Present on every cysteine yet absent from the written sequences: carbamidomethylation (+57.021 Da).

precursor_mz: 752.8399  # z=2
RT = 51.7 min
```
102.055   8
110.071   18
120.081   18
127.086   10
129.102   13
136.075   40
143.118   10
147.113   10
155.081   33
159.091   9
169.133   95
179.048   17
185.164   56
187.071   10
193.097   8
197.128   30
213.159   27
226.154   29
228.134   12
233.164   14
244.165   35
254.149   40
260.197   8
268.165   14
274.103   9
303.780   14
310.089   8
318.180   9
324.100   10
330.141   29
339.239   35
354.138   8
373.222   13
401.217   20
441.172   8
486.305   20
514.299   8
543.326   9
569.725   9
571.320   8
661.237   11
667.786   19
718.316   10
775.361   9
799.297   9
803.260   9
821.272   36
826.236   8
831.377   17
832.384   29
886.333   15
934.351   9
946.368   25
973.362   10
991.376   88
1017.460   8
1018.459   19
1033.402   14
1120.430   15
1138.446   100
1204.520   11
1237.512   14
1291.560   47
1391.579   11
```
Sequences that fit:
* IGPVFGICDSEHSS | 99%
Molecular formula: C64H97N17O23S; Calculated mass: 1503.6664 Da; Precursor mass error: -0.8 ppm; Cleavages seen: 9 of 13; Source protein: Brefeldin A-inhibited guanine nucleotide-exchange protein 1-like (LOC116287893, A0A6P8H241); Position in protein: 1952-1965; Observed mass: 1503.665 Da
Fragment ions:
  1138.446 y10
  991.376 y9
  254.149 internal GPV
  821.272 y7
  330.141 y3
  401.217 internal GPVF
  486.305 a5
  667.786 y12++
  110.071 H immonium
  120.081 F immonium
  1120.430 y10-H2O
  1237.512 y11
  268.165 b3
  661.237 y6
  1391.579 y13
  143.118 a2
  973.362 y9-H2O
  318.180 internal FGI
  543.326 a6
  934.351 y8
  569.725 y10++
  803.260 y7-H2O
  441.172 y4-H2O
  571.320 b6
  514.299 b5
  354.138 internal SEH
  102.055 E immonium

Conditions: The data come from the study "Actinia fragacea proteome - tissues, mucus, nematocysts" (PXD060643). The sample was obtained from Actinia fragacea. Sample details: material: nematocysts; extract: SDT buffer protein extract, trypsin digest. Protease for the digest: trypsin. These spectra were measured on Q Exactive HF.